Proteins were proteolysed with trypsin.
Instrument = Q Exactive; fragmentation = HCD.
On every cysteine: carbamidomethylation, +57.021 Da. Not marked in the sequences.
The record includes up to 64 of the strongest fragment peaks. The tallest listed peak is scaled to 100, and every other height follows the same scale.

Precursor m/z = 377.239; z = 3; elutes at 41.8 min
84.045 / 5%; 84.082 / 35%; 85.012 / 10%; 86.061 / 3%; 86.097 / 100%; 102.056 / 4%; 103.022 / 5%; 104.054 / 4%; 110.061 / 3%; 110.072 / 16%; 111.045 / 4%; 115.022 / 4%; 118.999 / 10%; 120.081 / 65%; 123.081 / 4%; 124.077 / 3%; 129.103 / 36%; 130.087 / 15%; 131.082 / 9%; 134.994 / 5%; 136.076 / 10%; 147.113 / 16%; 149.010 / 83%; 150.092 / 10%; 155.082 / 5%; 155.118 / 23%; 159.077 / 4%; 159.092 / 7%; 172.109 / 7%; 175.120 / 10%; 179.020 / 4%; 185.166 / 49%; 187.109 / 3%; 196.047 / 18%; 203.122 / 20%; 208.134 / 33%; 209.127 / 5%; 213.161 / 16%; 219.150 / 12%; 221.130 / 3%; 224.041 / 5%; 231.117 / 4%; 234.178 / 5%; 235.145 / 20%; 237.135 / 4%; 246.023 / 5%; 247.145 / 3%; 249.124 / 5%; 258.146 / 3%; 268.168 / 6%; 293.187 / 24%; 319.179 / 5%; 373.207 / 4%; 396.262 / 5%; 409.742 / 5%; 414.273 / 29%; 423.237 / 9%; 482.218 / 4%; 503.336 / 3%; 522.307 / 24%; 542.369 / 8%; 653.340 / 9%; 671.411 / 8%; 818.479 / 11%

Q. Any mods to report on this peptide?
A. None to report.

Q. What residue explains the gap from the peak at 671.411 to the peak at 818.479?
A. The spacing comes out at 147.068. That corresponds to phenylalanine (F), residue mass 147.068.

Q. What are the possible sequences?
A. VLVFEKPGIK - confident

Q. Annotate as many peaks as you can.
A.
* 84.045 = imm E-H2O
* 84.082 = imm K-NH3
* 86.097 = imm L/I
* 102.056 = imm E
* 120.081 = imm F
* 129.103 = y1-H2O
* 130.087 = y1-NH3
* 147.113 = y1
* 185.166 = a2
* 213.161 = b2
* 268.168 = int PGI
* 396.262 = y4-H2O
* 409.742 = y7^2
* 414.273 = y4
* 542.369 = y5
* 671.411 = y6
* 818.479 = y7

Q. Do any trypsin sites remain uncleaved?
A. No site was missed.